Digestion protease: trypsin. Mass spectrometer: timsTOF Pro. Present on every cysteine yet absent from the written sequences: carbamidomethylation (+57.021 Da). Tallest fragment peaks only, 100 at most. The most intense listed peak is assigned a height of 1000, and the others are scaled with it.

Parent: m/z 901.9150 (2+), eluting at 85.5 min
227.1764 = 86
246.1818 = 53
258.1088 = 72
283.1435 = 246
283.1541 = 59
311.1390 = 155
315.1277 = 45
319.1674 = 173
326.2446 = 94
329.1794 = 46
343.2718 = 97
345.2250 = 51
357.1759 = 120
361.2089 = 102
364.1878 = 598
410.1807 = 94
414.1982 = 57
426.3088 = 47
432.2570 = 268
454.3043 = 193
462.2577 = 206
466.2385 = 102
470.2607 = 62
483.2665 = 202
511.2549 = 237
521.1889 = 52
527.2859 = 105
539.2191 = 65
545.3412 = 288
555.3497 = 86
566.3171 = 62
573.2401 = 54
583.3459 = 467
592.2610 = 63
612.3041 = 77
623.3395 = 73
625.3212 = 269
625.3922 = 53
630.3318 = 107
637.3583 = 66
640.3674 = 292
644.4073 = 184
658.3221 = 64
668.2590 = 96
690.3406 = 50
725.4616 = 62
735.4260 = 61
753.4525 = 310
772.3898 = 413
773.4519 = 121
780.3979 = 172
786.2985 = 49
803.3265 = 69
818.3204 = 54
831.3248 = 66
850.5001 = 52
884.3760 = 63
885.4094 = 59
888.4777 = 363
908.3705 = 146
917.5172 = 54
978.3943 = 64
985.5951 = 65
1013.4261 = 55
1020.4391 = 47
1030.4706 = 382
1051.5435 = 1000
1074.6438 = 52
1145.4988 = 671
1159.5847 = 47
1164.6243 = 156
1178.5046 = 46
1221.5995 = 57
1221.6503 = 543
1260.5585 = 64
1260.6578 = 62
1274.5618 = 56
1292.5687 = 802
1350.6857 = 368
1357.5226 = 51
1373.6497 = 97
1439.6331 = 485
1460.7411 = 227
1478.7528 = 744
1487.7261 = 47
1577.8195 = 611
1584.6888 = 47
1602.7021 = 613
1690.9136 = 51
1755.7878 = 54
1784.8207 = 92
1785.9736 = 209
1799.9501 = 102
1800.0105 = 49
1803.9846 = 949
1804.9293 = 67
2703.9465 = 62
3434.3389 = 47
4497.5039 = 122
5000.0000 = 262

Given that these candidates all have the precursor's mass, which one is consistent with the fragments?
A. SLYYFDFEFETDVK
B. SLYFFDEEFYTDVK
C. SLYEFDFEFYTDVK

SLYFFDEEFYTDVK (B).

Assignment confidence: very high, 99%
Assigned peaks: 246.18 [y2] | 361.21 [y3] | 462.26 [y4] | 625.32 [y5] | 772.39 [y6] | 1030.47 [y8] | 1145.50 [y9] | 1292.57 [y10] | 1439.63 [y11] | 1602.70 [y12] | 364.19 [b3] | 511.25 [b4] | 658.32 [b5] | 1178.50 [b9] | 1274.56 [y10-H2O] | 1584.69 [y12-H2O] | 884.38 [b7-H2O] | 1013.43 [b8-H2O] | 630.33 [a5] | 521.19 [int FDEE]